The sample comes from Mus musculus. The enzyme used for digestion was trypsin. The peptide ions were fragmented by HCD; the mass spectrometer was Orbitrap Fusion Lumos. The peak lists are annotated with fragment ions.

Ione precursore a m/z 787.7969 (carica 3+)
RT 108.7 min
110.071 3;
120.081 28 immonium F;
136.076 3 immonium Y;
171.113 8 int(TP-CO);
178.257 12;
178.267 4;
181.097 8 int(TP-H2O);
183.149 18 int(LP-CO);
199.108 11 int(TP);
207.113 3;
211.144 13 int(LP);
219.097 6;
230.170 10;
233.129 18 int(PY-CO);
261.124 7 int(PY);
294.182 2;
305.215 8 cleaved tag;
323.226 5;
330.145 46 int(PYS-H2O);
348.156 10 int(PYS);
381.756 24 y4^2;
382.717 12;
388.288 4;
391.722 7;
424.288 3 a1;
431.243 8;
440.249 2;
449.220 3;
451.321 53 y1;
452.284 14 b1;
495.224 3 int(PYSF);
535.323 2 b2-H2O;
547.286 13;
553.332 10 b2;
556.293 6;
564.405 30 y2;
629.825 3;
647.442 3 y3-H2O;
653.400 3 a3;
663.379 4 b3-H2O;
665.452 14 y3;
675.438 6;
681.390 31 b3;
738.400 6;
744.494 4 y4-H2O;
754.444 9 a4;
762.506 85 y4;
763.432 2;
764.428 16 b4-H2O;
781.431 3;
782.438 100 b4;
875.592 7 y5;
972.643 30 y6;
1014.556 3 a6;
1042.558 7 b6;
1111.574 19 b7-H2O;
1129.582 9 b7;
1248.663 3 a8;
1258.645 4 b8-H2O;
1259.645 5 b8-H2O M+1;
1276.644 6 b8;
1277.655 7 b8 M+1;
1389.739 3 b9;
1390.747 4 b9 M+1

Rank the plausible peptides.
(+304.21)-FTQTPYSFLPLPTIK(+304.21), near certain

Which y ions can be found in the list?
y1, y2, y3, y4, y5 and y6.

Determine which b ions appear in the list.
b1, b2, b3, b4, b6, b7, b8 and b9.

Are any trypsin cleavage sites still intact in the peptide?
Zero.

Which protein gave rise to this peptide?
Basement membrane-specific heparan sulfate proteoglycan core protein (Hspg2, Q05793), residues 2987 to 3001.